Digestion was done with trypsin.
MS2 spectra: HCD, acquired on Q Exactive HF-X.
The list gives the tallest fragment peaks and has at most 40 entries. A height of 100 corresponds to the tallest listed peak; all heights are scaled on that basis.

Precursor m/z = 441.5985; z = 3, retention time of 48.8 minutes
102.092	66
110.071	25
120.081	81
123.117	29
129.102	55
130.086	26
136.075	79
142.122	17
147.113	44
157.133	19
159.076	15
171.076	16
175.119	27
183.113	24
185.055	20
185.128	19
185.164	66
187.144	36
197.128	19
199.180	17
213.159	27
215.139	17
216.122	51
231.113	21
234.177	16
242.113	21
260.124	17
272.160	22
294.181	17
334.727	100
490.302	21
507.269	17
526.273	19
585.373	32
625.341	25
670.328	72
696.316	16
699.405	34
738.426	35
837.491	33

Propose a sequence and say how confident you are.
{"ITSAIVLVNHQK": "99%"}

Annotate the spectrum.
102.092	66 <?>
110.071	25 <immonium H>
120.081	81 <?>
123.117	29 <?>
129.102	55 <y1-H2O>
130.086	26 <y1-NH3>
136.075	79 <?>
142.122	17 <?>
147.113	44 <y1>
157.133	19 <?>
159.076	15 <?>
171.076	16 <?>
175.119	27 <?>
183.113	24 <?>
185.055	20 <?>
185.128	19 <?>
185.164	66 <?>
187.144	36 <a2>
197.128	19 <b2-H2O>
199.180	17 <?>
213.159	27 <?>
215.139	17 <b2>
216.122	51 <?>
231.113	21 <?>
234.177	16 <?>
242.113	21 <int. TSA-H2O>
260.124	17 <int. TSA>
272.160	22 <int. SAI>
294.181	17 <?>
334.727	100 <?>
490.302	21 <?>
507.269	17 <?>
526.273	19 <y4>
585.373	32 <?>
625.341	25 <y5>
670.328	72 <?>
696.316	16 <?>
699.405	34 <?>
738.426	35 <y6>
837.491	33 <y7>